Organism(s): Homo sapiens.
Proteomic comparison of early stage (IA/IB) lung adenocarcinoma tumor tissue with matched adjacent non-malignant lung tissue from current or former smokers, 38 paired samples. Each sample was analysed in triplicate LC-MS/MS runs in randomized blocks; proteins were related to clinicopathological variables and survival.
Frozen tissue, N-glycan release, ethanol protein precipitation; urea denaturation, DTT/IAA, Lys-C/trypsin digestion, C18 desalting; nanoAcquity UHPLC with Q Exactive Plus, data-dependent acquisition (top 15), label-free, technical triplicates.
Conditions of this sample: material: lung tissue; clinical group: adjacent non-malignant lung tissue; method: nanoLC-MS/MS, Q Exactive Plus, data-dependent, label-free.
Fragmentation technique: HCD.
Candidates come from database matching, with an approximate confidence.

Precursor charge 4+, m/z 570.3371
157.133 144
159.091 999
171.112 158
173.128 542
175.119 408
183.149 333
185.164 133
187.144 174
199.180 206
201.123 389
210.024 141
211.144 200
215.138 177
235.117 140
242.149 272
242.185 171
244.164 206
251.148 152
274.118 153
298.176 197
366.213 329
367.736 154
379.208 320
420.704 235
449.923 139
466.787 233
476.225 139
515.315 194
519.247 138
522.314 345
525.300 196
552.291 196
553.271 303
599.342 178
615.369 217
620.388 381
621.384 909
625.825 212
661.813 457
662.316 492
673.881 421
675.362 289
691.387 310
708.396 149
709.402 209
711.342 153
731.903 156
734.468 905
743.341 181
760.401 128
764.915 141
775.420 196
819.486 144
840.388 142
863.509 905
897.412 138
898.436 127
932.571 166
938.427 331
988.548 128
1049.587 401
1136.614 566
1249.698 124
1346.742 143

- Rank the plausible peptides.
  LKLQHIQAPLSWELVRPHI
Estimated confidence: good

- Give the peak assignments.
  immonium W at 159.091 | internal-LS-CO at 173.128 | internal-PL-CO at 183.149 | internal-LS at 201.123 | internal-PL at 211.144 | internal-PH at 235.117 | internal-LQ at 242.149 | b2 at 242.185 | y2-H2O at 251.148 | internal-SW at 274.118 | internal-PLS at 298.176 | y3 at 366.213 | y6++ at 367.736 | internal-LQH at 379.208 | b8++ at 466.787 | b9++ at 515.315 | y4 at 522.314 | y8++ at 525.300 | y15+++ at 599.342 | b11++ at 615.369 | b5 at 620.388 | y5 at 621.384 | y11++ at 673.881 | y12++ at 709.402 | y6 at 734.468 | y13-NH3++ at 764.915 | y7 at 863.509 | b8 at 932.571 | y8 at 1049.587 | y9 at 1136.614 | y10 at 1249.698 | y11 at 1346.742

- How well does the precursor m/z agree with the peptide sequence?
  The deviation from the calculated m/z of 570.3350 is +3.6 ppm.

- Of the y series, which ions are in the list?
  y3, y4, y5, y6, y7, y8, y9, y10, y11, y12 and y15.

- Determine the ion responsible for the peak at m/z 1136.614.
  Ion y9 is the peak at m/z 1136.614: the last 9 residues (SWELVRPHI), charge 1+.

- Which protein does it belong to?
  Thiol S-methyltransferase TMT1A (TMT1A, Q9H8H3), residues 220 to 238.